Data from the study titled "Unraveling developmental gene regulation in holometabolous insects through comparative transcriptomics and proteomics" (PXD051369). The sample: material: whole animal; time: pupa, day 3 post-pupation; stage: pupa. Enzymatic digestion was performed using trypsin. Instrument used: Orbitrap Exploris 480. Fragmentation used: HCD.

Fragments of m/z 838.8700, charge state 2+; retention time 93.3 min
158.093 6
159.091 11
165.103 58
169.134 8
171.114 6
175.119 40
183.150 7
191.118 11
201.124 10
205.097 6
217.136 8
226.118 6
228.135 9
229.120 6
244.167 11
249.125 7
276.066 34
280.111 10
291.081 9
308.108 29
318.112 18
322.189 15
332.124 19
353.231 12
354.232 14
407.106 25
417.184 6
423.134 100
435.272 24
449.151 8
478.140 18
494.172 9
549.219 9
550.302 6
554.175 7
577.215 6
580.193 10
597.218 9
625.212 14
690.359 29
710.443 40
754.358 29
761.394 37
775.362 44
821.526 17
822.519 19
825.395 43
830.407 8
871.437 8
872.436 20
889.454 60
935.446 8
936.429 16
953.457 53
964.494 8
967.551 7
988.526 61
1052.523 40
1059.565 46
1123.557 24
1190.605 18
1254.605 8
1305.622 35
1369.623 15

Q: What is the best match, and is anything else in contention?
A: FC[+57.0215]DMAVQAGM[+15.9949]DIFR, very strong

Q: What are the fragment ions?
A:
- 158.093: y1-NH3
- 175.119: y1
- 280.111: a2
- 308.108: b2
- 318.112: int DMA
- 322.189: y2
- 407.106: int C[+57.0215]DM
- 417.184: int DMAV
- 423.134: b3
- 435.272: y3
- 550.302: y4
- 554.175: b4
- 597.218: a5
- 625.212: b5
- 690.359: y6-CH4SO
- 754.358: y6
- 761.394: y7-CH4SO
- 825.395: y7
- 889.454: y8-CH4SO
- 935.446: y8-H2O
- 936.429: y8-NH3
- 953.457: y8
- 988.526: y9-CH4SO
- 1052.523: y9
- 1059.565: y10-CH4SO
- 1123.557: y10
- 1190.605: y11-CH4SO
- 1254.605: y11
- 1305.622: y12-CH4SO
- 1369.623: y12

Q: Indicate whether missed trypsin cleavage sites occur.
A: It has none.

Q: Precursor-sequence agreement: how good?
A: Calculation gives m/z 838.8651, hence an error of +5.8 ppm.

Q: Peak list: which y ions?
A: y1, y2, y3, y4, y6, y7, y8, y9, y10, y11 and y12.

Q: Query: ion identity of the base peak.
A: m/z: 423.134 | Ion: b3 | Description: the first 3 residues (FCD), charge 1+